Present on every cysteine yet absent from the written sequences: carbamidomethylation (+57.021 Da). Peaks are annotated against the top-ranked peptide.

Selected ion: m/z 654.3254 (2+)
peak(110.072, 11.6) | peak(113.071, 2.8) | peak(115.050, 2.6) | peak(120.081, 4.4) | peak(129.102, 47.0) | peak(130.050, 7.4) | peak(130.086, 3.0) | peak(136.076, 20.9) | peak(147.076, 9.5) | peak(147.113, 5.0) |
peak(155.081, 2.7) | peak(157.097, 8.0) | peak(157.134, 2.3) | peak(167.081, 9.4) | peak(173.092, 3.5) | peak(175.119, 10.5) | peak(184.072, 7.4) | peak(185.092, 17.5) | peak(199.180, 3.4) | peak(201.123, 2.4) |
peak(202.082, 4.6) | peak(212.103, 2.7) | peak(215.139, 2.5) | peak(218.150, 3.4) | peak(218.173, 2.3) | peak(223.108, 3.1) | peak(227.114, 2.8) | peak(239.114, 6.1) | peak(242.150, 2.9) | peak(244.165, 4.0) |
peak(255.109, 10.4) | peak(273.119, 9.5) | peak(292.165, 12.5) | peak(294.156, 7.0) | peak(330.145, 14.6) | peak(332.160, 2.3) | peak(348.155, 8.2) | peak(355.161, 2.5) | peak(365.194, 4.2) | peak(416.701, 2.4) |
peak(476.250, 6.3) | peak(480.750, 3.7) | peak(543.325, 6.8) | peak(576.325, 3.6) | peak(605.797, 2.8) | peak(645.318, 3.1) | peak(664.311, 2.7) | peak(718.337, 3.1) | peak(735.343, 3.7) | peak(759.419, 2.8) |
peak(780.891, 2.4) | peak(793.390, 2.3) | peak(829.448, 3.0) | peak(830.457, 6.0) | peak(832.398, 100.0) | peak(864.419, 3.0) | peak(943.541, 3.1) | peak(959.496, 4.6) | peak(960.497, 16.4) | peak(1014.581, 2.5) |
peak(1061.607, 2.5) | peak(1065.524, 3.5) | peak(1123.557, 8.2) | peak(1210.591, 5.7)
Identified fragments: 175.119: y1, 664.311: y4, 735.343: y5, 832.398: y6, 416.701: y6²⁺, 960.497: y7, 480.750: y7²⁺, 1123.557: y8, 1210.591: y9, 605.797: y9²⁺, 185.092: b2, 348.155: b3, 476.250: b4, 167.081: b2-H2O, 330.145: b3-H2O, 157.097: a2, 645.318: precursor-H2O²⁺, 292.165: int. YK, 332.160: int. PAY, 136.076: imm. Y
What it could be:
* PSYKPAYYYR, very high
PTMs: none; Elemental formula: C64H86N14O16; Calculated monoisotopic mass: 1306.6346 Da; Precursor error: +1.2 ppm; Bonds covered: 7 of 9; Protein's organism: Phaffia rhodozyma; Measured neutral mass: 1306.636 Da; Termini: one end was not made by the enzyme

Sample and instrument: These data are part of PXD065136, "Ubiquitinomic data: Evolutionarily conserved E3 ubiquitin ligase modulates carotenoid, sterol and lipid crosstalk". The sample derives from Phaffia rhodozyma. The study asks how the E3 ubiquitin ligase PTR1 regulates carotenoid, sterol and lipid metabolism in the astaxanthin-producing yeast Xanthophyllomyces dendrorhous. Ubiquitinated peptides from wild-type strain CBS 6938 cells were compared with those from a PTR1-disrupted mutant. The sample: strain: CBS 6938; genotype: wild type; material: cells; time: 12 h culture; extract: K-ε-GG ubiquitin remnant peptide enrichment. The peptides result from digestion with trypsin. Instrument used: Q Exactive HF-X. Fragmentation used: HCD.